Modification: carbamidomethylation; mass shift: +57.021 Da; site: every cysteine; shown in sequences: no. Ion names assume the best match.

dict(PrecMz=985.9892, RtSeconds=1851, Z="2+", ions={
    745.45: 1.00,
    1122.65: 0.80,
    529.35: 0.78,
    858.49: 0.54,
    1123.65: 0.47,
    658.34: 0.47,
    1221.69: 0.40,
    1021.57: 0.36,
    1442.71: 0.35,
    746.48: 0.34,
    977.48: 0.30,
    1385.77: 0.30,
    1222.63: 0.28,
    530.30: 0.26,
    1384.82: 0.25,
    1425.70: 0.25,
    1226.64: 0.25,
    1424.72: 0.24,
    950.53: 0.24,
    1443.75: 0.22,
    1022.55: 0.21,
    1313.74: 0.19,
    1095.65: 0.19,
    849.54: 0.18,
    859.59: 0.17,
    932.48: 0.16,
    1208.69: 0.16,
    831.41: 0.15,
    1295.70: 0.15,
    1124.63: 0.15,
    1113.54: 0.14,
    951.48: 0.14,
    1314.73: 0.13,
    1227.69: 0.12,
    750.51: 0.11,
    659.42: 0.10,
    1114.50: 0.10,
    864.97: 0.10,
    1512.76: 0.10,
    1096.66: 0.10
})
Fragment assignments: 529.35 [y5], 658.34 [y6], 745.45 [y7], 858.49 [y8], 1021.57 [y9], 1122.65 [y10], 1221.69 [y11], 1384.82 [y12], 1512.76 [y14], 864.97 [y16²⁺], 750.51 [b7], 849.54 [b8], 950.53 [b9], 1113.54 [b10], 1226.64 [b11], 1313.74 [b12], 1442.71 [b13], 831.41 [b8-H2O], 932.48 [b9-H2O], 1208.69 [b11-H2O], 1295.70 [b12-H2O], 1424.72 [b13-H2O], 977.48 [p-H2O²⁺], 530.30 [y5 M+1], 659.42 [y6 M+1], 746.48 [y7 M+1], 859.59 [y8 M+1], 951.48 [b9 M+1], 1022.55 [y9 M+1], 1114.50 [b10 M+1], 1123.65 [y10 M+1], 1222.63 [y11 M+1], 1227.69 [b11 M+1], 1314.73 [b12 M+1], 1443.75 [b13 M+1]
Best candidate: LESEGAYVTYLSEPVASR
Reliability: 0.99
Other contenders: nothing close
Molecular formula: C87H135N21O31
Error: +0.3 ppm
Backbone bonds with an ion: 10 of 17
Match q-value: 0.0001
Stretches of unproven order: L1-E2, S3-E4, G5-A6, P14-R18

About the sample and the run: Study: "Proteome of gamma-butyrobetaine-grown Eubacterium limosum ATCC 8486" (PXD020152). The sample was prepared from Eubacterium limosum. Recorded for this sample: strain: ATCC 8486; genome: CP019962.1; material: cells; treatment: gamma-butyrobetaine as growth substrate; dose: 50 mM; medium: defined anaerobic low salt medium. The peptides result from digestion with trypsin. These spectra were measured on Orbitrap Fusion. The fragment scans are low resolution (about ±0.5 m/z).